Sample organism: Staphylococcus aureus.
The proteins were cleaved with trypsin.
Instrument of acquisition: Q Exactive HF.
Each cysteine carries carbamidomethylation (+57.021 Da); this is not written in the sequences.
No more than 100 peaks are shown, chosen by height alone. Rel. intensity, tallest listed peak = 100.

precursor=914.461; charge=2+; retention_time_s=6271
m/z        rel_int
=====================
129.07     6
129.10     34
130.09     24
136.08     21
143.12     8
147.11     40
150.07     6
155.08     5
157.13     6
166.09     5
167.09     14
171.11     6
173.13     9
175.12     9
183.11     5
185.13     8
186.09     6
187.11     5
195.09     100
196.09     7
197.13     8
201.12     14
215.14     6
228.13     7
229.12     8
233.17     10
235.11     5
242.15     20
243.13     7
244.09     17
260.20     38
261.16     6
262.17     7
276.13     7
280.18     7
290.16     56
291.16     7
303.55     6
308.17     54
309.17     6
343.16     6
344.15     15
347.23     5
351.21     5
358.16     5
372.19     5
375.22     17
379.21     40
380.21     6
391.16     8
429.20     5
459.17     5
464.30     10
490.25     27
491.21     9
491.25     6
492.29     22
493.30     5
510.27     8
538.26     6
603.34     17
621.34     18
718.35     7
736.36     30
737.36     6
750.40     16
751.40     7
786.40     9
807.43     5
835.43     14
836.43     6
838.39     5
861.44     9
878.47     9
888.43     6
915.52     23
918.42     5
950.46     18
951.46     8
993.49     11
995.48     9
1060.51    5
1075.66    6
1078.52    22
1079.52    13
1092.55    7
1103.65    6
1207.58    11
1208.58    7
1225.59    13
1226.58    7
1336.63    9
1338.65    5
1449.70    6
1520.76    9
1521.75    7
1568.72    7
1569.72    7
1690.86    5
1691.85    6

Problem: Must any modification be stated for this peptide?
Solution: No modifications to list.

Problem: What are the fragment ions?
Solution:
| m/z | ion |
|---|---|
| 147.11 | y1 |
| 260.20 | y2 |
| 375.22 | y3 |
| 490.25 | y4 |
| 603.34 | y5 |
| 750.40 | y6 |
| 878.47 | y7 |
| 993.49 | y8 |
| 1092.55 | y9 |
| 1207.58 | y10 |
| 1336.63 | y11 |
| 1449.70 | y12 |
| 1520.76 | y13 |
| 1690.86 | y15 |
| 195.09 | b2 |
| 308.17 | b3 |
| 379.21 | b4 |
| 492.29 | b5 |
| 621.34 | b6 |
| 736.36 | b7 |
| 835.43 | b8 |
| 950.46 | b9 |
| 1078.52 | b10 |
| 1225.59 | b11 |
| 1568.72 | b14 |
| 129.10 | y1-H2O |
| 130.09 | y1-NH3 |
| 861.44 | y7-NH3 |
| 290.16 | b3-H2O |
| 718.35 | b7-H2O |
| 1060.51 | b10-H2O |
| 167.09 | a2 |
| 280.18 | a3 |
| 351.21 | a4 |
| 464.30 | a5 |
| 807.43 | a8 |
| 143.12 | int(GI-CO) |
| 157.13 | int(IA-CO) |
| 171.11 | int(GI) |
| 185.13 | int(IA) |
| 201.12 | int(ID-CO) |
| 215.14 | int(LE-CO) |
| 229.12 | int(ID) |
| 233.17 | int(FI-CO) |
| 242.15 | int(GIA) |
| 243.13 | int(LE) |
| 244.09 | int(DQ) |
| 261.16 | int(FI) |
| 276.13 | int(QF) |
| 343.16 | int(VDQ) |
| 344.15 | int(EDV) |
| 358.16 | int(LED) |
| 391.16 | int(DQF) |
| 429.20 | int(ALED) |
| 459.17 | int(EDVD) |
| 491.21 | int(FIDD) |
| 196.09 | b2+i |
| 291.16 | b3-H2O+i |
| 309.17 | b3+i |
| 380.21 | b4+i |
| 491.25 | y4+i |
| 493.30 | b5+i |
| 737.36 | b7+i |
| 751.40 | y6+i |
| 836.43 | b8+i |
| 951.46 | b9+i |
| 1079.52 | b10+i |
| 1208.58 | y10+i |
| 1226.58 | b11+i |
| 1521.75 | y13+i |
| 1569.72 | b14+i |

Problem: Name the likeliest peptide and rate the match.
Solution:
- HGIALEDVDQFIDDLK (99%)

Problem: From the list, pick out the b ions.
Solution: b2, b3, b4, b5, b6, b7, b8, b9, b10, b11 and b14.